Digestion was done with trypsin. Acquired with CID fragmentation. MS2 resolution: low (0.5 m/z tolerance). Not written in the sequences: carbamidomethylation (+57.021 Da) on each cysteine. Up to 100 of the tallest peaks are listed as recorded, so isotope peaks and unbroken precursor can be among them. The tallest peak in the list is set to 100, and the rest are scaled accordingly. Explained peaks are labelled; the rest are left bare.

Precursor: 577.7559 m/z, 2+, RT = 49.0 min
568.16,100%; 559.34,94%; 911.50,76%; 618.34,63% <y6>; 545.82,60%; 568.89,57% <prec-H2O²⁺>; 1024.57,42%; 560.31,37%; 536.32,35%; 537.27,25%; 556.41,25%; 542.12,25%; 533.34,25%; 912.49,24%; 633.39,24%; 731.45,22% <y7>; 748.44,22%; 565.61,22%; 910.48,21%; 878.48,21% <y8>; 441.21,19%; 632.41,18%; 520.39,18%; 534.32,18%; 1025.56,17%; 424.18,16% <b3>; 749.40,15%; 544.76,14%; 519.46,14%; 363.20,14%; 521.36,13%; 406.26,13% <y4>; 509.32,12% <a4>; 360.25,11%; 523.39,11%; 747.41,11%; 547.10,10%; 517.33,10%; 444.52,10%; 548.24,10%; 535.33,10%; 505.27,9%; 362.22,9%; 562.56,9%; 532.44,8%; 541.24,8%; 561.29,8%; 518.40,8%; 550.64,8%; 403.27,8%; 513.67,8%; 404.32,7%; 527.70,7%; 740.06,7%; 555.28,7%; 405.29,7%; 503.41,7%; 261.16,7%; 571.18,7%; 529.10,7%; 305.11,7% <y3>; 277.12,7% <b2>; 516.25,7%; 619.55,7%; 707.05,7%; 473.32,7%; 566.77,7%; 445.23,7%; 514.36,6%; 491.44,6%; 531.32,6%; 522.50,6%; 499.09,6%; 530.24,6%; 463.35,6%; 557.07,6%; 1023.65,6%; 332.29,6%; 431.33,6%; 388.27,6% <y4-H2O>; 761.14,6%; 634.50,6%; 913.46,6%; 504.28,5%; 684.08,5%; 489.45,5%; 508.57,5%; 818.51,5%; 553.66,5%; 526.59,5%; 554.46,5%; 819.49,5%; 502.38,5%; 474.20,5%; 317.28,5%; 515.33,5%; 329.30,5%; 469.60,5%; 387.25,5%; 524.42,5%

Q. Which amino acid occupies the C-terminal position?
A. Residue: lysine (K).

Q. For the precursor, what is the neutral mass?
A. Neutral mass: 1153.497 Da; formula: (m/z − 1.00728) × 2.

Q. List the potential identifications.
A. M[+15.9949]EM[+15.9949]LPDTTGK
Certainty: almost certain, 99%